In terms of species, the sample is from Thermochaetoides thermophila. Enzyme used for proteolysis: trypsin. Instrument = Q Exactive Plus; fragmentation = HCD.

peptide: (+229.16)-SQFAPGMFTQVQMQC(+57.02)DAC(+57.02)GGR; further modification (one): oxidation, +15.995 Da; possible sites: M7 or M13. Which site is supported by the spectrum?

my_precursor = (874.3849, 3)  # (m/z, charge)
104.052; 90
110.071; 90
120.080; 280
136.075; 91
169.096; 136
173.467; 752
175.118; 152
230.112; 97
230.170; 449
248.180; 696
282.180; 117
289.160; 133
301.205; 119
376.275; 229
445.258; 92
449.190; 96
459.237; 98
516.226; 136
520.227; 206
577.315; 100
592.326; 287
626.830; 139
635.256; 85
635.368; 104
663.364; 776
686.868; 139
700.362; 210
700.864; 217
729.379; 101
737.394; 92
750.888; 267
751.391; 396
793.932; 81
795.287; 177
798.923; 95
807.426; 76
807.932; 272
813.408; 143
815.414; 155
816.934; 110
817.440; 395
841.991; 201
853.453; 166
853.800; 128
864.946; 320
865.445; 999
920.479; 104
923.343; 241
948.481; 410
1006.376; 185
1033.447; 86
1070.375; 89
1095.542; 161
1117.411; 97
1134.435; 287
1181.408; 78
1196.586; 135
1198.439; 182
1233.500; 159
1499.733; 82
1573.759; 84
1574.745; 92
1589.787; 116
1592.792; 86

The site turns out to be M13: (+229.16)-SQFAPGMFTQVQM(+15.99)QC(+57.02)DAC(+57.02)GGR. Placement on M13 fits b7 at 948.481, b8 at 1095.542 and y10 at 1198.439; placement on M7 does not.

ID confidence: 99%
Peak identities: {"104.052": "immonium M", "120.080": "immonium F", "175.118": "y1", "230.170": "whole tag", "289.160": "y3", "445.258": "b2", "449.190": "y4", "520.227": "y5", "592.326": "b3", "635.256": "y6", "635.368": "a4", "663.364": "b4", "795.287": "y7", "817.440": "b6", "920.479": "a7", "923.343": "y8", "948.481": "b7", "1006.376": "y9-CH4SO", "1070.375": "y9", "1095.542": "b8", "1134.435": "y10-CH4SO", "1181.408": "y10-NH3", "1196.586": "b9", "1198.439": "y10", "1233.500": "y11-CH4SO"}